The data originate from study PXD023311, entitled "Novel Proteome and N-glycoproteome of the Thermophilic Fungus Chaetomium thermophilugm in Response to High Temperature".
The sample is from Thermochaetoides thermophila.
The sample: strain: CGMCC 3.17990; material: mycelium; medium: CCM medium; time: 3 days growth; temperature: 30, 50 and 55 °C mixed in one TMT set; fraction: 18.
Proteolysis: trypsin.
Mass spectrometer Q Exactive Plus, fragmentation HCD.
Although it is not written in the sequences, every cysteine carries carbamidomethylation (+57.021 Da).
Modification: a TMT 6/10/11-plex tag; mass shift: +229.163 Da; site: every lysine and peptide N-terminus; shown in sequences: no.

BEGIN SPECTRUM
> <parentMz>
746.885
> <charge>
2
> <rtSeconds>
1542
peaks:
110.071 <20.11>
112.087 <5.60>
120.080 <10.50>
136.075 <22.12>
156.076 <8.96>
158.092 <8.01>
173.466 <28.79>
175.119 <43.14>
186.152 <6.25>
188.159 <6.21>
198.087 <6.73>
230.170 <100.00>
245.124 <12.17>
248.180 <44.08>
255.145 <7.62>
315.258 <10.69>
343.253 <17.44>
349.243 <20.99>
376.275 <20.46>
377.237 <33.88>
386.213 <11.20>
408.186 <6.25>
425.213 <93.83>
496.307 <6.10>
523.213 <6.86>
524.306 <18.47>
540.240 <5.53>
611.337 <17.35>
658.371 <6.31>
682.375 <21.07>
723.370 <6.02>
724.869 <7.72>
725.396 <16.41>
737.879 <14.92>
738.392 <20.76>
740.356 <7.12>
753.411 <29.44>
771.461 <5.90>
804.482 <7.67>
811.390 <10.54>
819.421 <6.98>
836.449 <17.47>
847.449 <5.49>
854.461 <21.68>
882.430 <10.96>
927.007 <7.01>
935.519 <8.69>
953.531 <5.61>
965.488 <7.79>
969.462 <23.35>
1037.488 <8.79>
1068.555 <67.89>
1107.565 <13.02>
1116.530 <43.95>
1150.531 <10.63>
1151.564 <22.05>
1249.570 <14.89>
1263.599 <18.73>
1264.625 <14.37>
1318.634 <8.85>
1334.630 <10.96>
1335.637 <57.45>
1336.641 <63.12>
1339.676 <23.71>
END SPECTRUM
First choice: LGSGLFMGDNPR
Match confidence: good
Theoretical neutral mass: 1491.7707 Da
Explained intensity: 22%
Bonds covered: 5 of 11
Protein: non-specific serine/threonine protein kinase (CTHT_0007100, G0RYL3)
Protein's organism: Chaetomium thermophilum
Order taken from the database: G2-F6, G8-D9, N10-P11
Assignments: 112.087 = R-NH3 immonium; 120.080 = F immonium; 158.092 = y1-NH3; 175.119 = y1; 230.170 = intact tag; 255.145 = y2-NH3; 315.258 = a1; 343.253 = b1; 386.213 = y3; 737.879 = parent-H2O²⁺; 804.482 = b6; 935.519 = b7; 1107.565 = b9; 1150.531 = y11
Likely interfering peptide: LWELSTGTTTR (2+), giving 658.371 = b3; 771.461 = b4; 836.449 = y8; 965.488 = y9; 1151.564 = y10